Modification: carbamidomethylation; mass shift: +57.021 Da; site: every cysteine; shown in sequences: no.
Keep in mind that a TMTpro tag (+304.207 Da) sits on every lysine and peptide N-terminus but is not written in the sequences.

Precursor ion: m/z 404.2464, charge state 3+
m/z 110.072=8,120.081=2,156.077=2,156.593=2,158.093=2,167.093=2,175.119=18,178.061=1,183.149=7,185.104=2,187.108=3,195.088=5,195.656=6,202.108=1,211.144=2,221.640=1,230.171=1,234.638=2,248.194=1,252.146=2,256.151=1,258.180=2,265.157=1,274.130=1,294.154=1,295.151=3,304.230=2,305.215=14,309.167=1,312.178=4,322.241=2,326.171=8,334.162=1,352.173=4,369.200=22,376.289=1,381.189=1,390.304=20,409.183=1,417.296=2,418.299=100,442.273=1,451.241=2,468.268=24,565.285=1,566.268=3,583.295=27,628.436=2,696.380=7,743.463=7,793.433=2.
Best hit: IPLDVGHR (0.99)
Elemental formula: C48[13C]7H92N14[15N]2O14
Mass error: +1.6 ppm
Intensity explained: 89%
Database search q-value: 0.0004
Source protein: Glycerophosphocholine phosphodiesterase GPCPD1 (GPCPD1, Q9NPB8)
Position in protein: 317-324
Stretches of unproven order: none
Annotated peaks: 110.072 -> imm. H, 156.593 -> y2^2+, 158.093 -> y1-NH3, 167.093 -> int. GH-CO, 175.119 -> y1, 183.149 -> int. PL-CO, 185.104 -> y3^2+, 195.088 -> int. GH, 211.144 -> int. PL, 234.638 -> y4^2+, 294.154 -> int. VGH, 295.151 -> y2-NH3, 305.215 -> whole tag, 312.178 -> y2, 326.171 -> int. PLD, 352.173 -> y3-NH3, 369.200 -> y3, 390.304 -> a1, 409.183 -> int. DVGH, 418.299 -> b1, 451.241 -> y4-NH3, 468.268 -> y4, 565.285 -> y5-H2O, 566.268 -> y5-NH3, 583.295 -> y5, 628.436 -> b3, 696.380 -> y6, 743.463 -> b4, 793.433 -> y7

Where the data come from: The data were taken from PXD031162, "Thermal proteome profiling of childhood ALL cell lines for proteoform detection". Organism: Homo sapiens. Recorded for this sample: material: cells; health: childhood B cell precursor acute lymphoblastic leukemia; extract: soluble protein after heat treatment; fraction: 55. Proteins were proteolysed with trypsin. The spectra come from Q Exactive HF, and fragmentation was by HCD.